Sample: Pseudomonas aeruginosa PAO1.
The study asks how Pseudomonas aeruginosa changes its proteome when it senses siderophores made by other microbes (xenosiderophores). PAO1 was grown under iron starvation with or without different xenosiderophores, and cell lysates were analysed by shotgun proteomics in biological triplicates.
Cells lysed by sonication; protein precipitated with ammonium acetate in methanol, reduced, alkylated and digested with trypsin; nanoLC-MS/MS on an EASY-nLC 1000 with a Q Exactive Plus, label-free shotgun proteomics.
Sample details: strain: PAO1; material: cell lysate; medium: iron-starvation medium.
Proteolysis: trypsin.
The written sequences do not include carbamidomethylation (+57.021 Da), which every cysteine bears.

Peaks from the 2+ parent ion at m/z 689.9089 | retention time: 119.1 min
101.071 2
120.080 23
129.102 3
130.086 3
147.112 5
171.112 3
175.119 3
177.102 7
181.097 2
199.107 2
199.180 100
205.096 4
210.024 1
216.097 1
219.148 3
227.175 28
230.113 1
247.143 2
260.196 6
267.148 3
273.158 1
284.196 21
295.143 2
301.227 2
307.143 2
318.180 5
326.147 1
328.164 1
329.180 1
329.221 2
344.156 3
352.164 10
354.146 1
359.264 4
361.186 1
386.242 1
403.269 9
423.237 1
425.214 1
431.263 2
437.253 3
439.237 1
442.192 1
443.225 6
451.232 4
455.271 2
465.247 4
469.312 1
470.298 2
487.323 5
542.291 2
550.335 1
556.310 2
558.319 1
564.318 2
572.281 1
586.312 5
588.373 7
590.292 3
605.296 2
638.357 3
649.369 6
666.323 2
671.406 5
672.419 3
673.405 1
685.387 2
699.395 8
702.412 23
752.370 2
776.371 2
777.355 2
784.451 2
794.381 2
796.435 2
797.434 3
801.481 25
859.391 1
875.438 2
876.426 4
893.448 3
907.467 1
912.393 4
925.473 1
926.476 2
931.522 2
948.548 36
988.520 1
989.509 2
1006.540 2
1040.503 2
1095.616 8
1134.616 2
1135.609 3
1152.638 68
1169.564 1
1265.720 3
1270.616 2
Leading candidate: LIGFFVNTQVLK
Estimated confidence: firm
PTMs: none; Monoisotopic mass: 1377.8020 Da; Precursor mass error: +0.9 ppm; Backbone bonds with an ion: 11 of 11; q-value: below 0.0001
Annotated peaks:
147.112 y(1)
260.196 y(2)
359.264 y(3)
487.323 y(4)
588.373 y(5)
702.412 y(6)
801.481 y(7)
948.548 y(8)
1095.616 y(9)
1152.638 y(10)
1265.720 y(11)
227.175 b(2)
284.196 b(3)
431.263 b(4)
129.102 y(1)-H2O
130.086 y(1)-NH3
469.312 y(4)-H2O
470.298 y(4)-NH3
685.387 y(6)-NH3
784.451 y(7)-NH3
931.522 y(8)-NH3
1134.616 y(10)-H2O
1135.609 y(10)-NH3
199.180 a(2)
403.269 a(4)
171.112 int. IG
177.102 int. GF-CO
205.096 int. GF
216.097 int. NT
219.148 int. FV-CO
230.113 int. TQ
247.143 int. FV
267.148 int. FF-CO
295.143 int. FF
318.180 int. IGF
326.147 int. NTQ-H2O
329.180 int. TQV
344.156 int. NTQ
352.164 int. GFF
361.186 int. FVN
443.225 int. VNTQ
451.232 int. GFFV
465.247 int. IGFF
101.071 Imm-Q
120.080 Imm-F
Likely also present: RGVAAMLPTQDEFPYTIR (3+), giving y(1) 175.119, b(5) 455.271, b(6) 586.312, y(5) 649.369, b(7) 699.395, y(6) 796.435, y(7) 925.473, y(8) 1040.503